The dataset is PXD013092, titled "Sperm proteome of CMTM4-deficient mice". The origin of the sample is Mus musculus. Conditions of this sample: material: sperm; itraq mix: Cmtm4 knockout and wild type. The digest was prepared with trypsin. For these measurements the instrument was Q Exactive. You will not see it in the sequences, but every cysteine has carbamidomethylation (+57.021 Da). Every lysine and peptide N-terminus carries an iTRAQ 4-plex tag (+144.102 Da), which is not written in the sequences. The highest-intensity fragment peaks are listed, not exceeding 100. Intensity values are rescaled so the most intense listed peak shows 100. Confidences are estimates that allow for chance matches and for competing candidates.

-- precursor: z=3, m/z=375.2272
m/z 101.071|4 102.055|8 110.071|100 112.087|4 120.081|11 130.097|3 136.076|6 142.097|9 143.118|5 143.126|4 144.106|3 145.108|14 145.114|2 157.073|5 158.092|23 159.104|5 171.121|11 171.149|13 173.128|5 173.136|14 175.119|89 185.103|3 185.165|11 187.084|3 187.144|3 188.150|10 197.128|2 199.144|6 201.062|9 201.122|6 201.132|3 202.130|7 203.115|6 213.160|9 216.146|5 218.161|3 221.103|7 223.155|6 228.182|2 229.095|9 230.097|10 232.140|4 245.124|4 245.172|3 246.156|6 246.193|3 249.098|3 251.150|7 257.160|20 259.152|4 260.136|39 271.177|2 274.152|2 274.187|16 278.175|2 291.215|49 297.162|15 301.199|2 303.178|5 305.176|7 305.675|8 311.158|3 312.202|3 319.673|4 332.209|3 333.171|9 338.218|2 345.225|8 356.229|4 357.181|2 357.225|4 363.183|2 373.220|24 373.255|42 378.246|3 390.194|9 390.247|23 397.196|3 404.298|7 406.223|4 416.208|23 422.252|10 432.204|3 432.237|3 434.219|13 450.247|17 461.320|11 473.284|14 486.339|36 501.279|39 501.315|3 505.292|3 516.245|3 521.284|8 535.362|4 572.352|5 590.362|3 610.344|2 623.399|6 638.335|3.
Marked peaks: 101.07 is imm. Q | 110.07 is imm. H | 112.09 is imm. R-NH3 | 145.11 is intact tag | 158.09 is y1-NH3 | 171.15 is int(VV-CO) | 175.12 is y1 | 185.17 is int(LV-CO) | 199.14 is int(VV) | 213.16 is int(LV) | 223.16 is int(HL-CO) | 232.14 is a1 | 251.15 is int(HL) | 257.16 is y2-NH3 | 260.14 is b1 | 274.19 is y2 | 311.16 is b4-NH3²⁺ | 312.20 is y5²⁺ | 319.67 is b4²⁺ | 345.23 is a2 | 356.23 is y3-NH3 | 373.22 is b2 | 373.26 is y3 | 473.28 is a3 | 486.34 is y4 | 501.28 is b3 | 610.34 is a4 | 623.40 is y5 | 638.34 is b4
Matches:
  DLQHLVVR (prob. 99%)
Modifications: only the fixed ones; Elemental formula: C47[13C]3H86N15[15N]O13; Calculated monoisotopic mass: 1122.6631 Da; Matched intensity: 54%; Bonds covered: 7 of 7; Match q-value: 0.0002; Protein match: Proprotein convertase subtilisin/kexin type 4 (Pcsk4, P29121); Order not shown by the fragments: none